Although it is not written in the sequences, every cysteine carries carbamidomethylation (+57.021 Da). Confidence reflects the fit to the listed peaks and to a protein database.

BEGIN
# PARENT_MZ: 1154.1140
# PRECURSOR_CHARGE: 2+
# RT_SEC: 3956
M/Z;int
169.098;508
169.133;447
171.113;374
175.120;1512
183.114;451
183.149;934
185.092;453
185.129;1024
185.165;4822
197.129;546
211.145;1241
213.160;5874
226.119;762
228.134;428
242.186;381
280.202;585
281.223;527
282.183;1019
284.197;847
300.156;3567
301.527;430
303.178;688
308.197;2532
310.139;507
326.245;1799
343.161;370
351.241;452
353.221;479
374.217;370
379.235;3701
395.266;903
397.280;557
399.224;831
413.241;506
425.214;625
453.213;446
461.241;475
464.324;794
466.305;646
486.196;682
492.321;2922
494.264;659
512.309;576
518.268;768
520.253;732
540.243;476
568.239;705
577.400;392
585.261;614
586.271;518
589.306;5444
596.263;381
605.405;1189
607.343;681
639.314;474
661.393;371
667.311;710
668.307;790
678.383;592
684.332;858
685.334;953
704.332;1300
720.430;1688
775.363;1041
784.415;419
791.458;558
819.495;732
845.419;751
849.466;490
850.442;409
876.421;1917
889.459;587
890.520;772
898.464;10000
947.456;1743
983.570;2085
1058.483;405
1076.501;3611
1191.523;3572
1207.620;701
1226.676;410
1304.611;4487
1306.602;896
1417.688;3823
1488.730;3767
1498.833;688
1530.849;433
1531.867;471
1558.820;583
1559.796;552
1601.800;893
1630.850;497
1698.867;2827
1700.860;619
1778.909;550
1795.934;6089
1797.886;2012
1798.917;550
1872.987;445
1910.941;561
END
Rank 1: LVLADPPIAILDEATADAGSAGAR
Confidence: 99%
Next best: none close
Mods: none; Molecular formula: C100H167N27O35; Calculated monoisotopic mass: 2306.2118 Da; Precursor error: +0.7 ppm; Intensity explained: 73%; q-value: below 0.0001; Order not shown by the fragments: L1-V2, G22-A23
Peak annotations:
175.120	y1
303.178	y3
374.217	y4
461.241	y5
518.268	y6
589.306	y7
704.332	y8
775.363	y9
876.421	y10
947.456	y11
1076.501	y12
1191.523	y13
596.263	y13^2
1304.611	y14
1417.688	y15
1488.730	y16
1601.800	y17
1698.867	y18
1795.934	y19
898.464	y19^2
1910.941	y20
213.160	b2
326.245	b3
397.280	b4
512.309	b5
819.495	b8
890.520	b9
1058.483	y12-H2O
1778.909	y19-NH3
889.459	y19-H2O^2
185.165	a2
183.149	internal PI-CO
185.129	internal LA
211.145	internal PI
282.183	internal PIA
284.197	internal VLA
300.156	internal LAD
308.197	internal PPI
310.139	internal DPP
379.235	internal PPIA
395.266	internal PIAI
399.224	internal VLAD
413.241	internal AILD
492.321	internal PPIAI
605.405	internal PPIAIL

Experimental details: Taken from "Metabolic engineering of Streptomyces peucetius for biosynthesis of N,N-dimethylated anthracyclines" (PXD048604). Material from Streptomyces peucetius subsp. caesius was analysed. Cleavage enzyme: trypsin. Measured on Q Exactive HF (HCD).